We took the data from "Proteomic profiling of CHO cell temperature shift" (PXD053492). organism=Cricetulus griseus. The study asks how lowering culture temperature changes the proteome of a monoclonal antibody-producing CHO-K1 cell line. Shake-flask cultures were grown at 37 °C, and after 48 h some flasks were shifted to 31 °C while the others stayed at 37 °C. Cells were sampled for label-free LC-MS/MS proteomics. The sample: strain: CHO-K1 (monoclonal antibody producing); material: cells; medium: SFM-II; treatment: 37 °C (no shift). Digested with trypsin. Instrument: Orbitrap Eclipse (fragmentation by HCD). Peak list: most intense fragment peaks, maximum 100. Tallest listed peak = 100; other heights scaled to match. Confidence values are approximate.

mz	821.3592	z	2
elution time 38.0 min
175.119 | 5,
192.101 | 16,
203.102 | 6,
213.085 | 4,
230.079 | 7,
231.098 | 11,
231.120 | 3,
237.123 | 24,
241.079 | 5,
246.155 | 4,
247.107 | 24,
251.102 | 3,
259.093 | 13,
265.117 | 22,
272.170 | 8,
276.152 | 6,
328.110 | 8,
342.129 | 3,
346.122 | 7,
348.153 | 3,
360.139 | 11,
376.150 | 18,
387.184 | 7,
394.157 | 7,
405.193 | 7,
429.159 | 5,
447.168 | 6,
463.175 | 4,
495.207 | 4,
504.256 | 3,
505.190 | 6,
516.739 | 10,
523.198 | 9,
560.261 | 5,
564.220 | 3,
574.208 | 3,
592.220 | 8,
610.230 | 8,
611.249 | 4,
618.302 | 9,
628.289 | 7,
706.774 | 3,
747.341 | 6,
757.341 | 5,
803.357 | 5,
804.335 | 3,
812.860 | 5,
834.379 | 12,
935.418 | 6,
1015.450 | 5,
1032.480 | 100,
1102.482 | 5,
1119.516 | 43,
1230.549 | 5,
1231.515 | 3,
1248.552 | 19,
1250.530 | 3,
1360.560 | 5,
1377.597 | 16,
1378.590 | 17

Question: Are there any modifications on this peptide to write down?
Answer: Nope.

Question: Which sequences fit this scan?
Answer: YTEESPTSENVEEK - 99%

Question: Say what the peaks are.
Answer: 1032.480 y9, 1119.516 y10, 247.107 b2-H2O, 237.123 a2, 265.117 b2, 1248.552 y11, 376.150 b3-H2O, 1378.590 y12 13C, 1377.597 y12, 834.379 y7, 360.139 internal-TEE, 516.739 y9²⁺, 618.302 y5, 523.198 b4, 610.230 b5, 592.220 b5-H2O, 328.110 internal-EES-H2O, 387.184 y3-H2O, 394.157 b3, 628.289 internal-PTSENV, 346.122 internal-EES, 405.193 y3, 935.418 y8, 747.341 y6, 505.190 b4-H2O, 276.152 y2, 447.168 internal-TEES, 560.261 y10²⁺, 1102.482 y10-NH3, 1360.560 y12-NH3, 1230.549 y11-H2O, 1015.450 y9-NH3, 1231.515 y11-NH3, 504.256 y4

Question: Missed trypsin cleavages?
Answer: Zero.

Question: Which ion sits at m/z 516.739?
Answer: Identity of m/z 516.739: y9²⁺ - the last 9 residues (PTSENVEEK), charge 2+.

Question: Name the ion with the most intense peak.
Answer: The m/z 1032.480 peak is y9, meaning the last 9 residues (PTSENVEEK), charge 1+.

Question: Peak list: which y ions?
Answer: y2, y3, y4, y5, y6, y7, y8, y9, y10, y11 and y12.